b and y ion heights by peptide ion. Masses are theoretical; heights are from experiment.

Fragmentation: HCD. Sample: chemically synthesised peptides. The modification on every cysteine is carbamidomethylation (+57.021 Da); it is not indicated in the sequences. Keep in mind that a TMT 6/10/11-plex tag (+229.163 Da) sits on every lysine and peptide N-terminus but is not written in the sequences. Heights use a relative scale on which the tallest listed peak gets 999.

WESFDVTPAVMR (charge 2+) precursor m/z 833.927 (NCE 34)
175.119	490	y1
306.159	100	y2
405.228	40	y3
416.250	440	b1
476.265	20	y4
545.292	480	b2
573.318	280	y5
632.324	200	b3
674.365	160	y6
773.434	999	y7
779.393	120	b4
888.461	160	y8
894.419	909	b5
993.488	250	b6
1035.529	120	y9
1094.536	410	b7
1122.561	380	y10
1191.588	10	b8
1251.604	300	y11
1262.625	110	b9
1361.694	70	b10
1492.734	60	b11

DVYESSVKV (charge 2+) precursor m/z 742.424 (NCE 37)
345.197	999	b1
444.266	519	b2
475.344	490	y2
574.413	170	y3
607.329	320	b3
661.445	180	y4
683.885	360	b8^2
736.371	480	b4
748.477	370	y5
823.404	190	b5
877.519	210	y6
910.436	250	b6
1009.504	170	b7
1040.583	280	y7
1139.651	160	y8

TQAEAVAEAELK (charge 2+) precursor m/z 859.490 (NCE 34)
331.218	579	b1
376.276	999	y1
459.276	549	b2
489.360	759	y2
530.314	410	b3
618.402	310	y3
659.356	769	b4
689.440	589	y4
730.393	809	b5
818.482	330	y5
829.462	809	b6
889.519	719	y6
900.499	370	b7
988.588	280	y7
1029.541	340	b8
1059.625	320	y8
1100.578	180	b9
1188.667	180	y9
1229.621	320	b10
1259.704	190	y10
1342.705	120	b11
1387.763	130	y11

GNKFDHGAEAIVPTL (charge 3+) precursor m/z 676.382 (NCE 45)
132.102	30	y1
233.150	160	y2
287.192	10	b1
330.202	150	y3
379.750	50	b3^2
401.235	20	b2
453.284	40	b4^2
510.798	999	b5^2
542.355	20	y5
579.327	140	b6^2
607.838	270	b7^2
643.356	210	b8^2
707.878	290	b9^2
743.396	70	b10^2
758.492	10	b3
905.561	10	b4
1020.588	50	b5

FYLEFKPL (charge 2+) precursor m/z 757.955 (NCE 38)
229.155	110	y2
377.239	599	b1
540.302	450	b2
586.413	210	y3
643.881	999	b6^2
653.386	310	b3
733.481	210	y4
782.429	549	b4
862.524	160	y5
929.497	260	b5
975.608	150	y6
1138.671	170	y7
1286.755	50	b6

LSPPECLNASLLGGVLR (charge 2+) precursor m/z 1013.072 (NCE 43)
175.119	500	y1
288.203	60	y2
343.254	999	b1
387.271	20	y3
430.286	619	b2
444.293	60	y4
501.314	150	y5
527.339	50	b3
614.398	110	y6
624.392	10	b4
727.482	80	y7
753.434	130	b5
798.432	40	y15^2
814.515	140	y8
885.552	120	y9
913.465	110	b6
999.595	170	y10
1026.549	30	b7
1112.679	90	y11
1140.592	30	b8
1211.629	20	b9
1272.709	140	y12
1298.661	20	b10
1401.752	70	y13
1498.805	170	y14
1595.857	140	y15
1682.889	70	y16
1851.025	20	b16

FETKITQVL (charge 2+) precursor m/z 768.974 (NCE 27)
231.170	10	y2
359.229	10	y3
377.239	50	b1
460.277	10	y4
482.797	50	b4^2
506.281	80	b2
539.339	140	b5^2
589.863	150	b6^2
607.329	20	b3
653.892	529	b7^2
703.426	999	b8^2
930.619	10	y6
964.587	10	b4
1031.666	40	y7
1077.671	20	b5
1160.709	30	y8
1178.719	10	b6

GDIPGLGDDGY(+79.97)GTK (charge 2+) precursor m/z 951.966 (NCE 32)
287.192	50	b1
376.276	180	y1
402.219	999	b2
477.323	40	y2
515.303	699	b3
534.345	90	y3
612.355	40	b4
669.377	70	b5
694.818	100	y11^2
751.360	10	y12^2
777.375	20	y4
782.461	100	b6
834.396	350	y5
839.482	30	b7
949.423	180	y6
954.509	160	b8
1064.450	20	y7
1069.536	180	b9
1121.471	80	y8
1234.555	20	y9
1388.630	200	y11
1501.714	30	y12

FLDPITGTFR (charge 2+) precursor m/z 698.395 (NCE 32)
175.119	100	y1
322.187	10	y2
377.239	140	b1
480.257	20	y4
490.323	80	b2
581.304	20	y5
605.350	999	b3
702.402	30	b4
791.441	989	y7
815.486	60	b5
906.468	50	y8
916.534	20	b6
973.556	20	b7
1019.552	60	y9
1074.603	30	b8
1221.672	20	b9

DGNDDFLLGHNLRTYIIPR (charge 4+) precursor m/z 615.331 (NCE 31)
175.119	30	y1
272.172	40	y2
345.197	20	b1
385.256	20	y3
402.219	20	b2
428.251	70	y10^3
447.258	80	y11^3
484.953	120	y12^3
498.340	20	y4
516.262	70	b3
522.647	60	y13^3
571.670	40	y14^3
573.343	80	y9^2
610.012	10	y15^3
631.289	140	b4
641.873	190	y10^2
661.403	20	y5
670.383	999	y11^2
726.925	959	y12^2
746.315	879	b5
762.451	30	y6
783.467	340	y13^2
857.002	80	y14^2
893.384	659	b6
914.515	10	y15^2
1006.468	260	b7
1119.552	20	b8
1176.573	20	b9

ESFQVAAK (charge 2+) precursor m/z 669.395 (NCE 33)
359.213	679	b1
376.276	899	y1
446.245	330	b2
447.313	839	y2
518.350	999	y3
593.313	250	b3
617.418	739	y4
721.372	969	b4
745.477	290	y5
820.440	639	b5
891.477	739	b6
962.514	320	b7
979.577	759	y7

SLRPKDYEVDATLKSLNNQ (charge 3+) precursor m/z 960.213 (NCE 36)
147.076	110	y1
261.119	60	y2
317.202	70	b1
375.162	30	y3
430.286	50	b2
488.246	30	y4
520.853	30	b5^2
578.366	999	b6^2
586.387	110	b3
659.898	60	b7^2
716.404	30	y11^2
724.419	330	b8^2
773.953	100	b9^2
831.467	789	b10^2
866.985	110	b11^2
917.509	260	b12^2
932.536	100	y6
974.051	60	b13^2
1045.620	90	y7
1146.668	60	y8
1147.126	40	y16^2
1152.680	60	b14^2
1155.725	90	b6
1217.705	150	y9
1332.732	50	y10
1447.831	30	b8
1661.926	50	b10